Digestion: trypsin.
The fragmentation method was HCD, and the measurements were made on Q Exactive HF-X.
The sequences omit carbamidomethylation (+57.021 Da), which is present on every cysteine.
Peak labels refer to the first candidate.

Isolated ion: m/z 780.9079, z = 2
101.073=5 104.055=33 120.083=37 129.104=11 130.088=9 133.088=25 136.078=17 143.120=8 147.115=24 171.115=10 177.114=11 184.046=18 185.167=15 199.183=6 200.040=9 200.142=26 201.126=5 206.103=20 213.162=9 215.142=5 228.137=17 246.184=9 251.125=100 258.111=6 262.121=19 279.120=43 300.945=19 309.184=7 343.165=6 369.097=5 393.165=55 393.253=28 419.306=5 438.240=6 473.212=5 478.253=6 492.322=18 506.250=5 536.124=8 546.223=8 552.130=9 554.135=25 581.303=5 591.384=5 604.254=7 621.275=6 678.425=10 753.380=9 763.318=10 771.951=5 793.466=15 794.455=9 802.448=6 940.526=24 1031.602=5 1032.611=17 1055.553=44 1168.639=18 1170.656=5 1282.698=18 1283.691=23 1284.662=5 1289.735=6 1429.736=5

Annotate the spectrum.
y1 +K 147.115
y2 +V 246.184
y3 +F 393.253
y4 +V 492.322
y6 +SV 678.425
y7 +D 793.466
y8 +F 940.526
y9 +D 1055.553
y10 +L 1168.639
y11 +N 1282.698
y12 +F 1429.736
b2 +MF 279.120
b3 +N 393.165
b4 +L 506.250
b5 +D 621.275
y1-H2O 129.104
y1-NH3 130.088
b5-NH3 604.254
a2 251.125
a4 478.253
int NL-CO 200.142
int NL 228.137
int FN 262.121
int NLD 343.165
Imm-M 104.055
Imm-F 120.083
y11 13C 1283.691

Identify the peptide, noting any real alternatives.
{"MFNLDFDSVVFVK": "90%"}

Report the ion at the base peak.
The ion a2 gives the peak at m/z 251.125; it corresponds to the first 2 residues (MF), charge 1+, minus CO.

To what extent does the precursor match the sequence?
Error in ppm: +20.4 (calculated m/z 780.8920).